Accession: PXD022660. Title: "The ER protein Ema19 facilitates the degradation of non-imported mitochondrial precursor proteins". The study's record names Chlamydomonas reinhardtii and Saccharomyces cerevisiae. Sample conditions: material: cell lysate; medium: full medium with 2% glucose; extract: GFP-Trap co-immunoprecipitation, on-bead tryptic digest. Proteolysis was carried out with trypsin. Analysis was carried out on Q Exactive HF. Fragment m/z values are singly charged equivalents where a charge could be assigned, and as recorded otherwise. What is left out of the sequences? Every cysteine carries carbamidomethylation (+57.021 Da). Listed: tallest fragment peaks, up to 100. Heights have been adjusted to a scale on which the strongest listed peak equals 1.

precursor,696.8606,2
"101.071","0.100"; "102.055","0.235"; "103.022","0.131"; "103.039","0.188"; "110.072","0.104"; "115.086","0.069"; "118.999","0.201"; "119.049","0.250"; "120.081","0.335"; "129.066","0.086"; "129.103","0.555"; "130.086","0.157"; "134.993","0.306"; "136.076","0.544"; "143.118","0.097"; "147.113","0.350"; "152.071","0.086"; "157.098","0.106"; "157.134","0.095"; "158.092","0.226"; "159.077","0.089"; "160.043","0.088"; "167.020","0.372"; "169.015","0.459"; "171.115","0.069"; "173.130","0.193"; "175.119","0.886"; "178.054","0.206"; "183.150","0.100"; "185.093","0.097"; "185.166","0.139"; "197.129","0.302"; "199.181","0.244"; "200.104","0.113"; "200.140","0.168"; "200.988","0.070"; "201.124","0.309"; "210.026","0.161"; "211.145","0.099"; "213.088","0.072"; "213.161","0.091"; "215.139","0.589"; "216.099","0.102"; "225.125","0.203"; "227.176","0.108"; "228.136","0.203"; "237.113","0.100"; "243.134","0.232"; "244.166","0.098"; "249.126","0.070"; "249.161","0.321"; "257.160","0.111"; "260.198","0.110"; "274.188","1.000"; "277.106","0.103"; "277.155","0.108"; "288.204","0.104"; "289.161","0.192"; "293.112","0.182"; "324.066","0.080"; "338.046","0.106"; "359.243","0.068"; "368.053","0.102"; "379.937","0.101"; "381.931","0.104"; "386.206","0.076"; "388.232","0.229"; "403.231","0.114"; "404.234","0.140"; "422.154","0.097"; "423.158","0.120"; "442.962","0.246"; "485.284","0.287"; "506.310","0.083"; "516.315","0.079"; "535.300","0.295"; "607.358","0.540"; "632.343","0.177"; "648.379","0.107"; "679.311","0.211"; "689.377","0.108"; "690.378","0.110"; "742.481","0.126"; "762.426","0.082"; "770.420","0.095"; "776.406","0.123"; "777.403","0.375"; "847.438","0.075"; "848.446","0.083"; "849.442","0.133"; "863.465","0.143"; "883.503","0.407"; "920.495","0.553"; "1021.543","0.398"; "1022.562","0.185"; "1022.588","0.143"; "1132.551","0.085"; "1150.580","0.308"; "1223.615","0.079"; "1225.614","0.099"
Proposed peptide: ELETGTNLFVNR, probability 0.99
Modifications: none
Molecular formula: C60H97N17O21
Calculated monoisotopic mass: 1391.7045 Da
Precursor error: +1.5 ppm
Protein match: Clathrin heavy chain (CHC1, P22137)
Residues: 292-303
Measured neutral mass: 1391.707 Da
Residues whose order the peaks leave open: none
Matched peaks: [(175.12, "y1"), (289.16, "y2"), (388.23, "y3"), (535.30, "y4"), (648.38, "y5"), (762.43, "y6"), (863.47, "y7"), (920.50, "y8"), (1021.54, "y9"), (1150.58, "y10"), (632.34, "y11(2+)"), (243.13, "b2"), (158.09, "y1-NH3"), (225.13, "b2-H2O"), (102.06, "a1"), (215.14, "a2"), (386.21, "int GTNL"), (120.08, "immonium F")]